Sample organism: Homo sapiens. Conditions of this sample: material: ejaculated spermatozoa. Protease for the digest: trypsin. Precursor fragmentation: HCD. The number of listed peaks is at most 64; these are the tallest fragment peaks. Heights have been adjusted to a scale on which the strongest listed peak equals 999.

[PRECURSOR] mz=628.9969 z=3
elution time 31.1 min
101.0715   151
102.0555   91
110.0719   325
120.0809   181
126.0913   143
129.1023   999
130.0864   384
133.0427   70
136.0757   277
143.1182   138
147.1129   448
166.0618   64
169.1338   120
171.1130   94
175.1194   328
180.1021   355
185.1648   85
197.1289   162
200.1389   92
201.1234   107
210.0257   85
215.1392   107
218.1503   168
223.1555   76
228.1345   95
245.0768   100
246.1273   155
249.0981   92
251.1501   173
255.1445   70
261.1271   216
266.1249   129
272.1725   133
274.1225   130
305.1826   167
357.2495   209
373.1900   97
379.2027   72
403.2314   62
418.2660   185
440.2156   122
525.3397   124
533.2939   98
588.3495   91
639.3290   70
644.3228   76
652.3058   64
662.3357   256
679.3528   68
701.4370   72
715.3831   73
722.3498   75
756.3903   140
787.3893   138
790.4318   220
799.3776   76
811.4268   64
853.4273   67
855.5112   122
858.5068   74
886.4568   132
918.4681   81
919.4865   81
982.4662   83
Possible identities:
1. IM(+15.99)IHQVDELKEDISAK, probability 0.99
Mass error: +1.4 ppm
Bonds covered: 13 of 15
Protein match: Cilia- and flagella-associated protein 58 (CFAP58, Q5T655)
Protein positions: 521-536
Species: Homo sapiens
Observed mass: 1883.969 Da
Order taken from the database: H4-Q5, V6-D7
Identified fragments: {"101.0715": "imm(Q)", "102.0555": "imm(E)", "110.0719": "imm(H)", "129.1023": "y1-H2O", "130.0864": "y1-NH3", "147.1129": "y1", "197.1289": "b2-CH4SO", "200.1389": "y2-H2O", "201.1234": "y2-NH3", "218.1503": "y2", "261.1271": "b2", "305.1826": "y3", "418.2660": "y4", "533.2939": "y5", "639.3290": "b5", "644.3228": "y6-H2O", "662.3357": "y6", "679.3528": "y12-NH3^2", "756.3903": "y13^2", "790.4318": "y7", "853.4273": "b7", "886.4568": "y15^2", "918.4681": "b8-CH4SO", "982.4662": "b8"}